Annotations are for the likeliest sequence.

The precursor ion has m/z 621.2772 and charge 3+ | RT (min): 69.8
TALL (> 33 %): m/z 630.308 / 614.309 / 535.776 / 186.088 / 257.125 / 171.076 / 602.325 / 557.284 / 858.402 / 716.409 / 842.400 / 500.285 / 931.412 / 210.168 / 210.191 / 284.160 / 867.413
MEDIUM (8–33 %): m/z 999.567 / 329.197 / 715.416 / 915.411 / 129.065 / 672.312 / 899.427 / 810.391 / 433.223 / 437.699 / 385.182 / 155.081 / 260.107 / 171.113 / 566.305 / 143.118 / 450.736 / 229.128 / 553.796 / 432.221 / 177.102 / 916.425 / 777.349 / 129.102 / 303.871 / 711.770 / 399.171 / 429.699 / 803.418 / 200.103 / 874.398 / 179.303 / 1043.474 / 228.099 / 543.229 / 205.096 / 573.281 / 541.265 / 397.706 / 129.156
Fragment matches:
614.309 y6
186.088 b3
257.125 b4
557.284 y5
858.402 y8
931.412 p++
329.197 y3
915.411 y9
129.065 b2
672.312 b8
385.182 b5
229.128 a4
399.171 internal PM(ox)GP
429.699 y8++
1043.474 y10
Best candidate: AGGAQMGVM(ox)QGPM(ox)GPMGPR (confidence 60%); or AGGAQMGVM(ox)QGPMGPM(ox)GPR (confidence 20%); or AGGAQMGVMQGPM(ox)GPM(ox)GPR (confidence 15%)
Species: Mus musculus

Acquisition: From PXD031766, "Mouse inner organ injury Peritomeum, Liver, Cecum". Species sampled: Mus musculus. Recorded for this sample: strain: C57BL/6J; genotype: wild type; material: peritoneum; site: distant wound; treatment: surface matrix labeling with NHS-biotin and distant injury; time: 24 hours post injury; extract: streptavidin pulldown of biotin-labeled matrix. The proteins were cleaved with trypsin. Acquired on Q Exactive HF with HCD.